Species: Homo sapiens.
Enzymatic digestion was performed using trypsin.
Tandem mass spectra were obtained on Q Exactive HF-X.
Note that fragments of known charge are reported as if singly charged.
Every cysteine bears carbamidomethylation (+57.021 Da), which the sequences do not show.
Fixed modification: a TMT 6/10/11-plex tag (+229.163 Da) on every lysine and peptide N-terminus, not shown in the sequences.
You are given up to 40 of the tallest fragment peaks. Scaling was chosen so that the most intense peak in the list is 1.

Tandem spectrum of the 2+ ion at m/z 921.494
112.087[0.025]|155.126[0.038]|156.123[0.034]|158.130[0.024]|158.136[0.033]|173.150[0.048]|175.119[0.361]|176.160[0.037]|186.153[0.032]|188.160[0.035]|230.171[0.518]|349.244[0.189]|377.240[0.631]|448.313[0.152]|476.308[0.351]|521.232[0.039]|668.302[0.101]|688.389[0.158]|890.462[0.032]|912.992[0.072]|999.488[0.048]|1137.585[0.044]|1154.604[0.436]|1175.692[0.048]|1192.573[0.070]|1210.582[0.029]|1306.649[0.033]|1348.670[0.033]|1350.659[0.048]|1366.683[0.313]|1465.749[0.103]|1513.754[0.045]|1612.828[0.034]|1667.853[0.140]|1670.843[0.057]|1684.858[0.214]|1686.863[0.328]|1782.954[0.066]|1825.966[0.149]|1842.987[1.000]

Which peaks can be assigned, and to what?
immonium R-NH3 112.087, y1 175.119, cleaved tag 230.171, a1 349.244, b1 377.240, a2 448.313, b2 476.308, y5 521.232, y6 668.302, b4 688.389, y8-NH3 1137.585, y8 1154.604, y10-H2O 1348.670, y10 1366.683, y11 1465.749

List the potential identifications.
FVPDKEFSGSDR
Confidence in the match: 99%

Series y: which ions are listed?
y1, y5, y6, y8, y10 and y11.

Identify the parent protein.
SNW domain-containing protein 1 (SNW1, Q13573), residues 472 to 483.

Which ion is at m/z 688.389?
Peak at m/z 688.389, assigned b4: the first 4 residues (FVPD), charge 1+.